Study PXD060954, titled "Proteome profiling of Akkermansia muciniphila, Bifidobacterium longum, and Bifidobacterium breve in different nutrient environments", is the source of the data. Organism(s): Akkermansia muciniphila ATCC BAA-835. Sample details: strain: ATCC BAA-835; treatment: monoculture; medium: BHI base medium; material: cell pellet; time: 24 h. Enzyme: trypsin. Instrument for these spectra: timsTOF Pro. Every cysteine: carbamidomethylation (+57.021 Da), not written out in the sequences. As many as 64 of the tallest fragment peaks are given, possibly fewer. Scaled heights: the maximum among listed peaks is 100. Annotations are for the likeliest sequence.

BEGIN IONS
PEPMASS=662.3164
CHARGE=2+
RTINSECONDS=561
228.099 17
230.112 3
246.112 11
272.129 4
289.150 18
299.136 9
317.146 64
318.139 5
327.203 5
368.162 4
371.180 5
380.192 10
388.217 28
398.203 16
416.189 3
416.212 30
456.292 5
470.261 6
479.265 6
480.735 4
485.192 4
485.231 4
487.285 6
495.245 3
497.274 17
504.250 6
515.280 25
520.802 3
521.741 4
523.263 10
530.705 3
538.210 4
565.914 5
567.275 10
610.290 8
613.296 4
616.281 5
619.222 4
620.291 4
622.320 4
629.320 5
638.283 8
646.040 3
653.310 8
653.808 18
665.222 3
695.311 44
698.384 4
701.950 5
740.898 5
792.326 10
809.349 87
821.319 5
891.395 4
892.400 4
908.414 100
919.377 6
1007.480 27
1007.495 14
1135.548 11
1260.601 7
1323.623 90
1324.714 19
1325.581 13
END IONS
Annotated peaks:
mz,ion
908.41,y8
1323.62,prec
809.35,y7
317.15,b4
695.31,y6
416.21,b5
388.22,a5
515.28,b6
289.15,a4
653.81,prec-17^2+
497.27,b6-18
228.10,b3-18
398.20,b5-18
1007.50,y9
246.11,b3
1135.55,y11
792.33,y7-17
523.26,y4
299.14,b4-18
638.28,y5
653.31,prec-18^2+
610.29,y12-17^2+
487.29,a6
504.25,y9^2+
327.20,int(GAVV)
629.32,b7
892.40,y8-17 iso1
891.40,y8-17
495.25,y9-18^2+
230.11,int(TGA)
Putative peptide: STGAVVNGDYNAR, 99%
Modifications: none | Error: -2.4 ppm | Matched intensity: 77% | Cleavages seen: 8 of 12 | Taxon: Akkermansia muciniphila